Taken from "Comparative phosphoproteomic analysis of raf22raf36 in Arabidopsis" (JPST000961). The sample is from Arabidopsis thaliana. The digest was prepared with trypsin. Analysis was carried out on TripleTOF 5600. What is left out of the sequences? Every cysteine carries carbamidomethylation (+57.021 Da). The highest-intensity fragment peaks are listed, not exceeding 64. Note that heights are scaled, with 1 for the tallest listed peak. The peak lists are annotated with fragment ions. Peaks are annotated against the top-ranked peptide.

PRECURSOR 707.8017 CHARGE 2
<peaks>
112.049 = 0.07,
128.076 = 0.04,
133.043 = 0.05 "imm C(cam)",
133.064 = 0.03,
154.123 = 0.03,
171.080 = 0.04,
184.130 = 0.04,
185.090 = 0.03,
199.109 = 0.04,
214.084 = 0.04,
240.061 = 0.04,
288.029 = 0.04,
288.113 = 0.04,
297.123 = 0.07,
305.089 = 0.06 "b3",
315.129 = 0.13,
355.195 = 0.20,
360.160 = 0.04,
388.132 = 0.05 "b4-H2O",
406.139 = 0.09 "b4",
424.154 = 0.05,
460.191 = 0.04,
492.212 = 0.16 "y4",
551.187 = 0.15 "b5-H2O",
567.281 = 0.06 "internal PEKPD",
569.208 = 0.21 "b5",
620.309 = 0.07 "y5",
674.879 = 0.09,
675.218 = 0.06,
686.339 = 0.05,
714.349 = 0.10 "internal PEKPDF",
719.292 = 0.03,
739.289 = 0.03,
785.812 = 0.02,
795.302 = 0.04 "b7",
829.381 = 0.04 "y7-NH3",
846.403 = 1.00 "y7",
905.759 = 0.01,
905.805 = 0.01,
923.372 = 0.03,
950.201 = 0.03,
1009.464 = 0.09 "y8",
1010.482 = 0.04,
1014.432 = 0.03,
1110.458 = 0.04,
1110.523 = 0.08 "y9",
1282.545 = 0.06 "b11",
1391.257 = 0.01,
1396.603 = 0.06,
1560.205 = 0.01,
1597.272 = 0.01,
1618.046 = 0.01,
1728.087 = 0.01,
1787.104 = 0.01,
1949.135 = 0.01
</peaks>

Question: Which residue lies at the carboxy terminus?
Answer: N (asparagine).

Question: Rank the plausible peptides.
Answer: SGCTYPEKPDFN, probability 99%

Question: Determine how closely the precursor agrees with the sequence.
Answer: theoretical_mz=707.8008; error=+1.2 ppm.